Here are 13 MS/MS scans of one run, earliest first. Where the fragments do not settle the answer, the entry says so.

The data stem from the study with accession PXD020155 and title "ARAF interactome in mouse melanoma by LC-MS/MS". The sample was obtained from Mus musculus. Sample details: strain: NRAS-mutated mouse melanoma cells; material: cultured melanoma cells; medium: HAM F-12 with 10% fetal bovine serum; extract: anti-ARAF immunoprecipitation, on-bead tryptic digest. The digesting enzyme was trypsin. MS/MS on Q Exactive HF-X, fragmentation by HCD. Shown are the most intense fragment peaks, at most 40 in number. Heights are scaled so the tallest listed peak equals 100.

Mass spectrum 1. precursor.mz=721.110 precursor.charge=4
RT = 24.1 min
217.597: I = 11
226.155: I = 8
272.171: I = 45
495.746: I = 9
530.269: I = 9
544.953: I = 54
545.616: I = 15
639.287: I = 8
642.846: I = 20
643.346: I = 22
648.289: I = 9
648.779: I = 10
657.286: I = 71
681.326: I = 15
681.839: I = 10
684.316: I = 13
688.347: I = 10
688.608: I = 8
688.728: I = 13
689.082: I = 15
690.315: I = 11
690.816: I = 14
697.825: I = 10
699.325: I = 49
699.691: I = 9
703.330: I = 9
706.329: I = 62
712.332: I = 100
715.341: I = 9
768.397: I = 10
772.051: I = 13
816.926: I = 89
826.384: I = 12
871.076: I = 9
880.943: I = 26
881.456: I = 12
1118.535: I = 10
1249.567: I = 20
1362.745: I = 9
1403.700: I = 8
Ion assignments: 816.926 y(16) 2+, 544.953 y(16) 3+, 272.171 y(2), 880.943 y(18) 2+, 643.346 y(12) 2+ 13C, 642.846 y(12) 2+, 1249.567 b(15), 772.051 y(25) 3+, 688.347 y(30) 4+, 768.397 y(15) 2+, 530.269 y(10) 2+, 495.746 b(12) 2+
First choice: MPGGPKPGGGPGMGAPGGHPKPPHRGGGEPR (confidence 0.90)

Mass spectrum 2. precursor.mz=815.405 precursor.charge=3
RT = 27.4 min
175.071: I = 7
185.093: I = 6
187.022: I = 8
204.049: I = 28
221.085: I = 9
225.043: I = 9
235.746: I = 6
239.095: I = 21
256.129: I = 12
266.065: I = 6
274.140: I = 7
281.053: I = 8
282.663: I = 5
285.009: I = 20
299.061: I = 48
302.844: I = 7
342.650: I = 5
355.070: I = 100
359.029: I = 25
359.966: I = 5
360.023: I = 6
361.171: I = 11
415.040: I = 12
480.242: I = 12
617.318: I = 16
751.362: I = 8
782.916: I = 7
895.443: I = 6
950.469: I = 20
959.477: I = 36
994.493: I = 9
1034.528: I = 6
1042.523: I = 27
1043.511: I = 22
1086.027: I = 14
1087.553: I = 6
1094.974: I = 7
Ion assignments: 959.477 y(10), 1042.523 y(22) 2+, 617.318 y(6), 1086.027 y(23) 2+, 480.242 y(10) 2+, 256.129 b(3)-H2O, 361.171 b(4), 274.140 b(3), 175.071 b(2)
First choice: SSVSPSPAAGRSTQTAPSSAPSTGQK (confidence 0.60)

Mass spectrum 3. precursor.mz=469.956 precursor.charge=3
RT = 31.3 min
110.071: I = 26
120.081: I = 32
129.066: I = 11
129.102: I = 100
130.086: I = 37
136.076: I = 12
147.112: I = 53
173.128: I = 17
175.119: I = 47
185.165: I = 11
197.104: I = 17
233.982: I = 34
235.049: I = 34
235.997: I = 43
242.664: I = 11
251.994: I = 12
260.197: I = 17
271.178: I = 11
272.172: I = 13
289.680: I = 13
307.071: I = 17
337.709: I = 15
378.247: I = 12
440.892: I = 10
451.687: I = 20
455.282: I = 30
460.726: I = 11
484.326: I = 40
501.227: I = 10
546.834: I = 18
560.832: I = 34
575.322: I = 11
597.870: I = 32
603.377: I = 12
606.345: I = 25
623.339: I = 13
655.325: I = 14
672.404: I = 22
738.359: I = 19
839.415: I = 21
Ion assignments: 175.119 y(1), 484.326 y(4), 560.832 b(11) 2+, 597.870 y(11) 2+, 606.345 b(6)-NH3, 672.404 y(6), 197.104 b(2)-NH3, 271.178 y(2)-NH3, 242.664 y(4) 2+
First choice: GRPRGVISTPVIR (confidence 0.90)

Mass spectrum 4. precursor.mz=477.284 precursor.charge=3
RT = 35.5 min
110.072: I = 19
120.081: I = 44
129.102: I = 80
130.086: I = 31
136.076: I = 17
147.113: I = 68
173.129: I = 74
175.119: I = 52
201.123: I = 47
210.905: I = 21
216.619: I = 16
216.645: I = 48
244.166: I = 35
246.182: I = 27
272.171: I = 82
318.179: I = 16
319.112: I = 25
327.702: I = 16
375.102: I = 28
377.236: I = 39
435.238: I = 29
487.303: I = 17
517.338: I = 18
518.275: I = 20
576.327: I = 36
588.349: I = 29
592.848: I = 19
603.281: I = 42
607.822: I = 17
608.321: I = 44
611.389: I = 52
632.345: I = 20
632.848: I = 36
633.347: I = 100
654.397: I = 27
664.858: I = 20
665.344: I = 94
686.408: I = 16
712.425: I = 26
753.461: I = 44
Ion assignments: 175.119 y(1), 588.349 y(6), 592.848 b(11) 2+, 487.303 y(5), 136.076 immonium Y
First choice: RRPYGVITGLAAR (confidence 0.90)

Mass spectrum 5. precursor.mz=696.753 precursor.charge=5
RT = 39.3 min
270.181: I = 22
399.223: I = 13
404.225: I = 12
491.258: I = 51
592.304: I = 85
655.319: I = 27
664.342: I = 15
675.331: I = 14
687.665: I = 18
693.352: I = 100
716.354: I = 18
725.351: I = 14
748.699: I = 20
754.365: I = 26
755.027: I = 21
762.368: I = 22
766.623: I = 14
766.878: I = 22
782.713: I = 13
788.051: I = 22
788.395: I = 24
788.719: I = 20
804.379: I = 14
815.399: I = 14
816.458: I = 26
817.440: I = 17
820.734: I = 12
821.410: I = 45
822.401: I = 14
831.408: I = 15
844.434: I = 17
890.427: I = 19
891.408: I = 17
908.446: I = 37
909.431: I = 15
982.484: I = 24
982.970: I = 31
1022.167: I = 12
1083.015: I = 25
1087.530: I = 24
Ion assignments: 693.352 y(6), 592.304 y(5), 491.258 y(4), 821.410 y(7), 908.446 y(8), 1087.530 b(20)-NH3 2+, 788.051 b(22) 3+, 270.181 b(3), 890.427 y(8)-H2O, 891.408 y(8)-NH3, 804.379 y(7)-NH3, 399.223 b(4), 404.225 y(3)
First choice: VVAEPQAQRVQEGKDSSHLMNGPISQTTSQTR (confidence 0.90)

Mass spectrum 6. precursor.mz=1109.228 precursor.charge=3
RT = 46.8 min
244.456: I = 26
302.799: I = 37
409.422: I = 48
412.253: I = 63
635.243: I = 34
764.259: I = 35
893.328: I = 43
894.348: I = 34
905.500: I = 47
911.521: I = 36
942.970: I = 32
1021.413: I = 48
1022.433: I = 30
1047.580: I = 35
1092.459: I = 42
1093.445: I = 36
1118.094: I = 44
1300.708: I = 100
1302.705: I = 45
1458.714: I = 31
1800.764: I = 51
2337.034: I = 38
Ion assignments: 1300.708 y(14), 412.253 y(4), 1021.413 b(8), 905.500 y(9), 893.328 b(7), 1092.459 b(9), 911.521 y(19) 2+, 1047.580 y(11), 635.243 b(5)
First choice: [Gln->pyro-Glu]-QEQHEEEKAPEVSPAQPKPGVAAPPEVAPAPK (confidence 0.90)

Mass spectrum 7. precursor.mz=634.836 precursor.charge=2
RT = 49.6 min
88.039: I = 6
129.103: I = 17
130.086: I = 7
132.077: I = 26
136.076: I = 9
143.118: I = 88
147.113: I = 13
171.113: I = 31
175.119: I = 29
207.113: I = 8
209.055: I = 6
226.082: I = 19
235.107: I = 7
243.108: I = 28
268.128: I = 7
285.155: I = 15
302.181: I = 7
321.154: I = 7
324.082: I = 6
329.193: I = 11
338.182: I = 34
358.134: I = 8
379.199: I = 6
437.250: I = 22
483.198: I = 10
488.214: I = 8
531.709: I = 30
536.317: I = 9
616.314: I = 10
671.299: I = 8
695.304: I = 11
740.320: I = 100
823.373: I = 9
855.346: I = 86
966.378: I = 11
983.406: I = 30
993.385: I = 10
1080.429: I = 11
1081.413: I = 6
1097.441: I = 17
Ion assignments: 129.103 y(1)-H2O, 147.113 y(1), 695.304 b(5), 823.373 b(6), 130.086 y(1)-NH3, 88.039 immonium D
First choice: RFDFEQVTVK (confidence 0.90)

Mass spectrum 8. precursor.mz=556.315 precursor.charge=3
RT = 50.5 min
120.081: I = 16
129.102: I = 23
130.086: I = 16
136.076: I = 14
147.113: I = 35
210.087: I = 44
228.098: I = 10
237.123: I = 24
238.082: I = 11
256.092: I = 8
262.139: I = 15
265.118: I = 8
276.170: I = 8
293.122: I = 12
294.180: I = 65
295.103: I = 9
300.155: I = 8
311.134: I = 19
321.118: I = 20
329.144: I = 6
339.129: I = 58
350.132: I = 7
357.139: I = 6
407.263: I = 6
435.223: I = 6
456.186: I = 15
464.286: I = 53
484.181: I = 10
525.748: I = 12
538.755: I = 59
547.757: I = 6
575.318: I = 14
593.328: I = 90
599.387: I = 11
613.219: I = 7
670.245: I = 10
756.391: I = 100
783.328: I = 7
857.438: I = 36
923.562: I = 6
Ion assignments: 147.113 y(1), 129.102 y(1)-H2O, 130.086 y(1)-NH3, 599.387 y(5), 923.562 y(9)
First choice: QTGTGWIGGPLPVKQK (confidence 0.60)

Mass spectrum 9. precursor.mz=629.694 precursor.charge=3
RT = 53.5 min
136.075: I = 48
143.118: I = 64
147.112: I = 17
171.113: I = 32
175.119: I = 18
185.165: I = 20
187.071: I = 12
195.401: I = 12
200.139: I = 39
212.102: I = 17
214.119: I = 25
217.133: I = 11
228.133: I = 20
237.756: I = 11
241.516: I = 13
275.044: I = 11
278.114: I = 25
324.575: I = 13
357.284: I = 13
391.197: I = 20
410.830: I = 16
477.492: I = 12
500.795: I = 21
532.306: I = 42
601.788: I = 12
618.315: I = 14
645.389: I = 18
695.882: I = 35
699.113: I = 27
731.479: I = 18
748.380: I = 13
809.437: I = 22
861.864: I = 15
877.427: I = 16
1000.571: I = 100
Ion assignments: 1000.571 y(9), 143.118 a(2), 136.075 immonium Y, 200.139 internal NL-CO, 695.882 y(12) 2+, 171.113 b(2), 278.114 internal YN, 214.119 internal VN, 809.437 y(14) 2+, 500.795 y(9) 2+, 391.197 internal NLY, 228.133 internal NL, 731.479 y(6), 147.112 y(1)
First choice: GLVNLYNLPGDNKLKTK (confidence 0.90)

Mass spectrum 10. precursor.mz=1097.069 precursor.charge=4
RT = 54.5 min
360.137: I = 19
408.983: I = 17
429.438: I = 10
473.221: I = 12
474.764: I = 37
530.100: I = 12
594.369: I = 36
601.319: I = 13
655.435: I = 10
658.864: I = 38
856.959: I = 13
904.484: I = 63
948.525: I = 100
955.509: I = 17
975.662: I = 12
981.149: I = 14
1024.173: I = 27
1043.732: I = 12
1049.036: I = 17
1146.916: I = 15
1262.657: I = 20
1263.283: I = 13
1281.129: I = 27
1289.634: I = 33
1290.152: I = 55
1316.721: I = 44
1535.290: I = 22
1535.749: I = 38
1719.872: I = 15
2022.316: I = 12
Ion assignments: 948.525 y(8), 904.484 y(17) 2+, 1316.721 y(12), 658.864 y(12) 2+, 474.764 y(8) 2+, 594.369 y(5), 1289.634 b(22) 2+, 1281.129 b(22)-NH3 2+, 360.137 b(3), 601.319 b(5), 473.221 b(4)
First choice: TEELKPQVEEKHLEELEEKSATPPPAEPASLPQEPPKPR (confidence 0.60)

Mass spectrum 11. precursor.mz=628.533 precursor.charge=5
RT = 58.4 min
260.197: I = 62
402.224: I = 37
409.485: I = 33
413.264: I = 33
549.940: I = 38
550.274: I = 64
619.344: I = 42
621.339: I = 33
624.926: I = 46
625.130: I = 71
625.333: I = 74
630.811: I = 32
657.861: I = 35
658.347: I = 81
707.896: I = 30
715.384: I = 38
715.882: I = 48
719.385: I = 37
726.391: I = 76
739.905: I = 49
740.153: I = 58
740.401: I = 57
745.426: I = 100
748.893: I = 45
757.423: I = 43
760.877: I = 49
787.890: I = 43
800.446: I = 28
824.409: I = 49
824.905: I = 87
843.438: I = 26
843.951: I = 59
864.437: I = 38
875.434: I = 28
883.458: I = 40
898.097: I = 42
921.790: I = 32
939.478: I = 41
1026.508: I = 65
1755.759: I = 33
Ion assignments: 726.391 b(12) 2+, 625.333 parent-NH3 5+ 13C, 625.130 parent-NH3 5+, 1026.508 y(10), 260.197 y(2), 624.926 parent-H2O 5+, 787.890 y(15) 2+, 939.478 y(9), 864.437 y(8)-H2O, 657.861 b(11) 2+, 630.811 y(12) 2+
First choice: FDQKQELGRVIHLSNLPHSGYSDSAVLK (confidence 0.90)

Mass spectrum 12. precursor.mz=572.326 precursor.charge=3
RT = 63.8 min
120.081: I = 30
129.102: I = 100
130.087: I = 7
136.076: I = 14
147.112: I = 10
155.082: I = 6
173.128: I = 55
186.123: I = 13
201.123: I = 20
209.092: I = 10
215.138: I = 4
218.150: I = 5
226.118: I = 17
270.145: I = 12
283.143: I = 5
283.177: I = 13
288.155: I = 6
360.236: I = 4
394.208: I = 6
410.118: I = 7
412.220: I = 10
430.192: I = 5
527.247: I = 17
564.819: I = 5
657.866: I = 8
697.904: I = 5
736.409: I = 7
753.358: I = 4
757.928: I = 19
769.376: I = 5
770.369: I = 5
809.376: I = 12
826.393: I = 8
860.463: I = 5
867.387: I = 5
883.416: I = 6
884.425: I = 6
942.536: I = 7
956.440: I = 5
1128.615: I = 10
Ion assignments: 129.102 y(1)-H2O, 173.128 a(2), 201.123 b(2), 757.928 y(13) 2+, 270.145 b(3)-H2O, 147.112 y(1), 1128.615 y(9), 657.866 y(11) 2+, 130.087 y(1)-NH3, 942.536 y(8), 288.155 b(3), 564.819 y(9) 2+, 360.236 y(3)
First choice: SLSLSVWNQQVLGRK (confidence 0.99)

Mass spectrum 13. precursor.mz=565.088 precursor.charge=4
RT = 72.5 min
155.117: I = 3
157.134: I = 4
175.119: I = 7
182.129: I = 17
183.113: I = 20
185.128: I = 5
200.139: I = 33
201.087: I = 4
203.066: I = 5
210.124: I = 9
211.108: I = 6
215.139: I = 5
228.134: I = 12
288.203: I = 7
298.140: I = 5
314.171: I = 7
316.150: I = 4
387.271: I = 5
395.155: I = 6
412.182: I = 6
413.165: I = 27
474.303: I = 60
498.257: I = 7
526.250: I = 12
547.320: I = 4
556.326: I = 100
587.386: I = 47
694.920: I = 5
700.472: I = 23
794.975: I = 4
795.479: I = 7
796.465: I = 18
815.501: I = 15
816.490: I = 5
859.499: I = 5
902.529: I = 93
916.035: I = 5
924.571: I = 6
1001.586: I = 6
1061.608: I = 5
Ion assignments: 796.465 y(7), 314.171 b(3), 175.119 y(1), 795.479 y(14) 2+ 13C, 924.571 y(8), 185.128 b(2), 694.920 y(12) 2+, 1061.608 y(9), 859.499 y(15) 2+, 916.035 y(16) 2+, 794.975 y(14) 2+, 157.134 a(2)
First choice: IAELLETVTLIHKPVSLQPR (confidence 0.90)
Likely also present: QVSDLISVLR (2+, m/z 565.33): 228.134 b(2), 288.203 y(2), 387.271 y(3), 474.303 y(4), 587.386 y(5), 700.472 y(6), 815.501 y(7), 902.529 y(8)